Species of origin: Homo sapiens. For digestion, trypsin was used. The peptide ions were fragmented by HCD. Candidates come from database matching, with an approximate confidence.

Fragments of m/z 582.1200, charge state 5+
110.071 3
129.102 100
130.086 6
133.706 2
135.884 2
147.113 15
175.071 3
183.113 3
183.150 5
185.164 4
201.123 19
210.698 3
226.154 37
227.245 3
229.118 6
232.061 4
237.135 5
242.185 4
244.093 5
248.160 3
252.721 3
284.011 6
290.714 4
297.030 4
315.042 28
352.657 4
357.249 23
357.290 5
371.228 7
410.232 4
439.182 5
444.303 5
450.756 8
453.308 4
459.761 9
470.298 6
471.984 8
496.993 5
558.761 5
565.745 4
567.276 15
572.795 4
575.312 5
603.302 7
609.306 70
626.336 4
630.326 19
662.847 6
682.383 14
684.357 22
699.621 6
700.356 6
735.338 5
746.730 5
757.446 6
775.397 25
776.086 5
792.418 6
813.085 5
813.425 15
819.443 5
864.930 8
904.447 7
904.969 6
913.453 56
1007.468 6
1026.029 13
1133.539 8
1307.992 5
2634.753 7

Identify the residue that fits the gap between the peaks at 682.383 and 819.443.
The gap is 137.060, which matches histidine (H), residue mass 137.059.

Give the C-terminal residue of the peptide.
Residue: lysine (K).

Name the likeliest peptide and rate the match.
  LKEVISSVPKPPEDKPEDVHTSHPLK 0.99

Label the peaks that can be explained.
y1-H2O = 129.102, y16³⁺ = 609.306, y16²⁺ = 913.453, int PK = 226.154, y21³⁺ = 775.397, y3 = 357.249, y18³⁺ = 684.357, int IS = 201.123, y11²⁺ = 630.326, y1 = 147.113, int PPEDK = 567.276, y6 = 682.383, y18²⁺ = 1026.029, y8²⁺ = 459.761, y8-H2O²⁺ = 450.756, y15²⁺ = 864.930, y16-H2O²⁺ = 904.447, b3 = 371.228, b7 = 757.446, b4 = 470.298, y1-NH3 = 130.086, int EV = 229.118, y22³⁺ = 813.085, y7 = 819.443, int PPED = 439.182, int VH = 237.135, b21³⁺ = 776.086, b2 = 242.185, y10-H2O²⁺ = 572.795, y7²⁺ = 410.232, int IS-H2O = 183.113, int SS = 175.071, imm. H = 110.071